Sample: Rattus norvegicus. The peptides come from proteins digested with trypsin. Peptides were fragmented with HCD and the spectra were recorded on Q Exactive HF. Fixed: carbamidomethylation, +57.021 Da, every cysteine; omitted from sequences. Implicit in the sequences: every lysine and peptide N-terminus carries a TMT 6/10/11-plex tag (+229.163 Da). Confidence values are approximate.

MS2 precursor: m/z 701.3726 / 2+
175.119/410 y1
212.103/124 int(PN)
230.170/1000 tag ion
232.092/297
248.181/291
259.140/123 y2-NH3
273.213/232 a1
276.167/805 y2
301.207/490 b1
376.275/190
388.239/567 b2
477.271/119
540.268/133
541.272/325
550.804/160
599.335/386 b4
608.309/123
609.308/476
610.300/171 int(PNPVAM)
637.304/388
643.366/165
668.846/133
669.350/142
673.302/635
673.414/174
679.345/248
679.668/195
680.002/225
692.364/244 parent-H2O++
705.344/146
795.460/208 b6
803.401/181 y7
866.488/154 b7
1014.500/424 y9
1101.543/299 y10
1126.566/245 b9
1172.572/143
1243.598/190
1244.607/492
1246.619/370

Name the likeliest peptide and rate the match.
* ASPNPVAMETR: confident

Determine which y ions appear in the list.
y1, y2, y7, y9 and y10.

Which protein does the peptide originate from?
Sin3A associated protein 130 (Sap130, A0ABK0MAF5), residues 452 to 462.

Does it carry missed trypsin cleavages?
None were missed.

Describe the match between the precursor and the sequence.
Since the calculated m/z is 701.3715, the error works out to +1.5 ppm.